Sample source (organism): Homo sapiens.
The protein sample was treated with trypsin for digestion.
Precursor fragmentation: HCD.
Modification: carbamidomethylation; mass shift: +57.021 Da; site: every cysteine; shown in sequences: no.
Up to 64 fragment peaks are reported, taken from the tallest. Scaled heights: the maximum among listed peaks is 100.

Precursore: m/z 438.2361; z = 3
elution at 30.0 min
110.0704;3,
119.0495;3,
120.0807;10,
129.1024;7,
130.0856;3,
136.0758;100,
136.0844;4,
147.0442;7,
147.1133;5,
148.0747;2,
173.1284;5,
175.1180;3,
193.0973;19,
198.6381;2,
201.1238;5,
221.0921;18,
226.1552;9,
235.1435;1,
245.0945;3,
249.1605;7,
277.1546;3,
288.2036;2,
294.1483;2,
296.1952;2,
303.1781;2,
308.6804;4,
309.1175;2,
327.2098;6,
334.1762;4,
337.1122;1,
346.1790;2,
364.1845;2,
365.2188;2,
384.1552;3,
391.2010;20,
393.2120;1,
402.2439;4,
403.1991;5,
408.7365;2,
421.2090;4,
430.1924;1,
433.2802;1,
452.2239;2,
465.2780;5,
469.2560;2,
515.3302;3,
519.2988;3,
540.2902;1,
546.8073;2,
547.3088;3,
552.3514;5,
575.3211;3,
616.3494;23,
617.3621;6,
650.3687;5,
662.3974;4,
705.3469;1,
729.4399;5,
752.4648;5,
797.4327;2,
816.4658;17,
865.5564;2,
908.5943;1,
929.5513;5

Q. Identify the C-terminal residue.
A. Lysine (K)

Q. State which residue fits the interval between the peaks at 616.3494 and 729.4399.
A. It works out to 113.0905, which fits leucine or isoleucine (L/I) (residue mass 113.0841).

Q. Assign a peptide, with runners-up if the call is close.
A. {"YGYLSLPKPM[Oxidation]K": "99%"}

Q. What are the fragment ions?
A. y1 147.1133 | y2 294.1483 | y3 391.2010 | y4 519.2988 | y5 616.3494 | y5^2 308.6804 | y6 729.4399 | y6^2 365.2188 | y7 816.4658 | y7^2 408.7365 | y8 929.5513 | y8^2 465.2780 | y9^2 546.8073 | y10^2 575.3211 | b2 221.0921 | b3 384.1552 | y1-H2O 129.1024 | y1-NH3 130.0856 | y5-CH4SO 552.3514 | y7-CH4SO 752.4648 | y8-CH4SO 865.5564 | y8-CH4SO^2 433.2802 | a2 193.0973 | int LS-CO 173.1284 | int LS 201.1238 | int PK 226.1552 | int PM[Oxidation] 245.0945 | int YL-CO 249.1605 | int YL 277.1546 | int GYL 334.1762 | int YLS-H2O 346.1790 | int YLS 364.1845 | int GYLS 421.2090 | immonium Y 136.0758

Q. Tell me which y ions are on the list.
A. y1, y2, y3, y4, y5, y6, y7, y8, y9 and y10.

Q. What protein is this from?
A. Alpha-catulin (CTNNAL1, Q9UBT7), residues 534 to 544.

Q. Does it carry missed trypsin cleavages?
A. The peptide contains none.

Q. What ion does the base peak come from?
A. The signal at m/z 136.0758 is annotated immonium Y: the immonium ion of tyrosine.